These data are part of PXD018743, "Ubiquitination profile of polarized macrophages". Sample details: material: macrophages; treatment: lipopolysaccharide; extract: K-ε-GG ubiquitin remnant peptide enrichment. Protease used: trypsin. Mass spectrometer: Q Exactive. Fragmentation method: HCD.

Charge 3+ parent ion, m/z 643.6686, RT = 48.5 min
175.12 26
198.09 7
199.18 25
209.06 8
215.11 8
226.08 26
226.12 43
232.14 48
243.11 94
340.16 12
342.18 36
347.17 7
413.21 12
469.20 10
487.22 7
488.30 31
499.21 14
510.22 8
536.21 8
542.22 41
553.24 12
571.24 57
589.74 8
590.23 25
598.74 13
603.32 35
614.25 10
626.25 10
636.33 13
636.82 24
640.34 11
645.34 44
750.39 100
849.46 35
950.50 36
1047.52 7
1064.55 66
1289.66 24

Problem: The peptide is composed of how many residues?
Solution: 16 residues long.

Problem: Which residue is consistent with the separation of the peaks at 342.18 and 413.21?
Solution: The residue matching the gap of 71.03 is alanine (A), residue mass 71.04.

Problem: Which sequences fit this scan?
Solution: NQVALNPQNTVFDAK(+114.04)R
Estimated probability: 99%

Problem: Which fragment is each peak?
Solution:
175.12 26 y1
198.09 7 none
199.18 25 none
209.06 8 none
215.11 8 a2
226.08 26 b2-NH3
226.12 43 int(PQ)
232.14 48 none
243.11 94 b2
340.16 12 int(NPQ)
342.18 36 b3
347.17 7 none
413.21 12 b4
469.20 10 none
487.22 7 none
488.30 31 y3
499.21 14 none
510.22 8 none
536.21 8 none
542.22 41 none
553.24 12 none
571.24 57 none
589.74 8 none
590.23 25 none
598.74 13 none
603.32 35 y4
614.25 10 none
626.25 10 none
636.33 13 y10-H2O(2+)
636.82 24 y10-NH3(2+)
640.34 11 b6
645.34 44 y10(2+)
750.39 100 y5
849.46 35 y6
950.50 36 y7
1047.52 7 y8-NH3
1064.55 66 y8
1289.66 24 y10

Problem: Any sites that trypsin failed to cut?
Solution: Zero missed sites.

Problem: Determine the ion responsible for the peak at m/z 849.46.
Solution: m/z 849.46 = y6; the last 6 residues (VFDAKR), charge 1+.